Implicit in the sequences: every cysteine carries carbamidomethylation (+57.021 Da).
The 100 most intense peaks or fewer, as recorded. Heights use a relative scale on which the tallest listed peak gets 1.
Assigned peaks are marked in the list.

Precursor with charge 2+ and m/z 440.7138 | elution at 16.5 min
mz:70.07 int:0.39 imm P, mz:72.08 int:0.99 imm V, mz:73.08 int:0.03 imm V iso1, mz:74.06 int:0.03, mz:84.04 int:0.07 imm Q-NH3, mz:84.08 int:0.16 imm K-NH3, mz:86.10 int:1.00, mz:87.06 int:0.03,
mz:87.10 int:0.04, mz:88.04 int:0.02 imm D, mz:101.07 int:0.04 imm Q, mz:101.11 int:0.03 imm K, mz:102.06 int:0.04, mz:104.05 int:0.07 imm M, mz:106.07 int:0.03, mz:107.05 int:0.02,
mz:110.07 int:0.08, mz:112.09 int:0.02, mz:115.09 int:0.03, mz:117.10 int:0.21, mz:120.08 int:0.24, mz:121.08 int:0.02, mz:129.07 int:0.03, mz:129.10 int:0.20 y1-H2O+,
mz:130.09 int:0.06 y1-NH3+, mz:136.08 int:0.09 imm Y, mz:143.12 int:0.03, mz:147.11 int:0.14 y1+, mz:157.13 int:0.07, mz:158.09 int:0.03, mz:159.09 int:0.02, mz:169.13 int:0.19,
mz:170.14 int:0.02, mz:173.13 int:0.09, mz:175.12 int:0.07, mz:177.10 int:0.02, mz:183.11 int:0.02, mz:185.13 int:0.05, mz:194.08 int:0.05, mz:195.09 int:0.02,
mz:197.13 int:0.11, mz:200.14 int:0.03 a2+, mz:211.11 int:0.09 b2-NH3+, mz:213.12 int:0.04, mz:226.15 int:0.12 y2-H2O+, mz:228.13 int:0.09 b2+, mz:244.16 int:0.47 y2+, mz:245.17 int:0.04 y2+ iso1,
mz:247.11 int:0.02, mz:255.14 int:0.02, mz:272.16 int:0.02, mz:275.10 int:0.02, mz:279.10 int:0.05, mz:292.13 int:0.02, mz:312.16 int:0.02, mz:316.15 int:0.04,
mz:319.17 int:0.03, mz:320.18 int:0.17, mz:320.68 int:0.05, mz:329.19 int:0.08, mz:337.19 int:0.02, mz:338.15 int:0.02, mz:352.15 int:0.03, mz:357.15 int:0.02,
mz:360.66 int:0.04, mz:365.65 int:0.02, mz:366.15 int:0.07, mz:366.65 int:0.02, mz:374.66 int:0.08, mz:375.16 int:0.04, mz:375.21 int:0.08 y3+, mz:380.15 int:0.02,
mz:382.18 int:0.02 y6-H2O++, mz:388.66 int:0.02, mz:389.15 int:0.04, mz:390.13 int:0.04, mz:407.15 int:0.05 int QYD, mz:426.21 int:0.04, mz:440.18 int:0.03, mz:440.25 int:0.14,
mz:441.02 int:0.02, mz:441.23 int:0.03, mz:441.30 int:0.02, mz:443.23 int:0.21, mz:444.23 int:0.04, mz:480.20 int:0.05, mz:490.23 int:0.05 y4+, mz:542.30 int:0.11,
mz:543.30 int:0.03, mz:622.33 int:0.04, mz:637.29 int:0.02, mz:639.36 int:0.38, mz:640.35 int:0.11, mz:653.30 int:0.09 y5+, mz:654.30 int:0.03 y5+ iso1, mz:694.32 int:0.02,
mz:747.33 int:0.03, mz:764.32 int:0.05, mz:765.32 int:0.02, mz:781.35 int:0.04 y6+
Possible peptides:
- VQYDMPK	confident
Modifications: none | Formula: C39H61N9O12S | Mass error: -3.4 ppm | Share of listed intensity explained: 41% | Backbone bonds with an ion: 6 of 6 | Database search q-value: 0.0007 | Order not shown by the fragments: none

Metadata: The sample derives from Plasmodium falciparum 3D7. Digestion: trypsin. The instrument in this experiment was Q Exactive HF; ions were fragmented by HCD.